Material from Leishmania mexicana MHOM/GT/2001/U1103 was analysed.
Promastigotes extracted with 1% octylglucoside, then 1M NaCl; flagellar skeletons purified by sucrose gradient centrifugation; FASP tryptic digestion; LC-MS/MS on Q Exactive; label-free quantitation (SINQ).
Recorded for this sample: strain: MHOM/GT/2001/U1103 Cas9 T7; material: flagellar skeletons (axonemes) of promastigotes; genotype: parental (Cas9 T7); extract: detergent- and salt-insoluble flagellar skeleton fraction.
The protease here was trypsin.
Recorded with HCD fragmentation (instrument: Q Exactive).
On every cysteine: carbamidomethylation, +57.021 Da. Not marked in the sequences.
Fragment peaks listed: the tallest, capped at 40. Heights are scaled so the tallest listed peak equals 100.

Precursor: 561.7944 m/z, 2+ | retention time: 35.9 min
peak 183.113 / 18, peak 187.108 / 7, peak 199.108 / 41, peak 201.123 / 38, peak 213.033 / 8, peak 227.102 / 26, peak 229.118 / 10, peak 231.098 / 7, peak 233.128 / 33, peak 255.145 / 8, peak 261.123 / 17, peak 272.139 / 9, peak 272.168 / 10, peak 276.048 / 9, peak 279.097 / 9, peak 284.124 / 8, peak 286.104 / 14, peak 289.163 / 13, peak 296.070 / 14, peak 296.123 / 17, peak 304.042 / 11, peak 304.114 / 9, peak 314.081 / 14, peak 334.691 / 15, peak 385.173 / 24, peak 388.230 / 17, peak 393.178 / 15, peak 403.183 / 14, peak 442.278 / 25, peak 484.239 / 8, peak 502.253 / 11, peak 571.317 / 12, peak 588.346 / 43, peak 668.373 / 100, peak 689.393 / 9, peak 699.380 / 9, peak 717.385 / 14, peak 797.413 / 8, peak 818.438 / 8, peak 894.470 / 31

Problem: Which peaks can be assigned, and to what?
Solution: 201.123: a2, 229.118: b2, 255.145: y2-NH3, 272.168: y2, 284.124: PEG internal, 334.691: y6²⁺, 442.278: y4, 571.317: y5, 668.373: y6, 797.413: y7, 894.470: y8

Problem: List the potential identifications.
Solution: EVPEPEGLPR
Confidence: confident, 99%